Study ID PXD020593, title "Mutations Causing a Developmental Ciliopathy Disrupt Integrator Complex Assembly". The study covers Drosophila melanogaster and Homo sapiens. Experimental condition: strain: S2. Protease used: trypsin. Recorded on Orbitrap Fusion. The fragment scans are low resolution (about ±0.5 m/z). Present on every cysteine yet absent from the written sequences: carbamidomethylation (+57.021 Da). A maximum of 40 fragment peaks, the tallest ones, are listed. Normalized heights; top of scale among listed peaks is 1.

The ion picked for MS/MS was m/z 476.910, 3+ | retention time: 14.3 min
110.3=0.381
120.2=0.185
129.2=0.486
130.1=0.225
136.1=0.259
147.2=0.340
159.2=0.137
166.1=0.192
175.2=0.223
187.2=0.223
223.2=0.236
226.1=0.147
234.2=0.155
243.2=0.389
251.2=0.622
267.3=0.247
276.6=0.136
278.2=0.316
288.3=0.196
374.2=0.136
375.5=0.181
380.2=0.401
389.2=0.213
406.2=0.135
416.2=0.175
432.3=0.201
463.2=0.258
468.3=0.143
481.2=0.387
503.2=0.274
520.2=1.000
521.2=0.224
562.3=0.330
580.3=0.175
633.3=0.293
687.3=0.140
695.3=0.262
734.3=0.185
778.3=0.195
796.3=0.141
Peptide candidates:
  IHETVDTINQMK [99%]
Modified residues: none
Share of listed intensity explained: 63%
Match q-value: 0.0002
Protein: Brahma-associated protein of 60 kDa (Bap60, Q9VYG2)
Protein positions: 424-435
Measured neutral mass: 1427.708 Da
Stretches of unproven order: I1-H2
Ion assignments: imm H at 110.3 | y(1)-H2O at 129.2 | y(1) at 147.2 | a(2) at 223.2 | b(2) at 251.2 | y(2) at 278.2 | b(3) at 380.2 | y(3)-NH3 at 389.2 | y(3) at 406.2 | b(4)-H2O at 463.2 | b(4) at 481.2 | y(4)-NH3 or b(9)-H2O(2+) at 503.2 | y(4) at 520.2 | y(4) M+1 at 521.2 | b(5)-H2O at 562.3 | b(5) at 580.3 | y(5) at 633.3 | b(6) at 695.3 | y(6) at 734.3 | b(7) at 796.3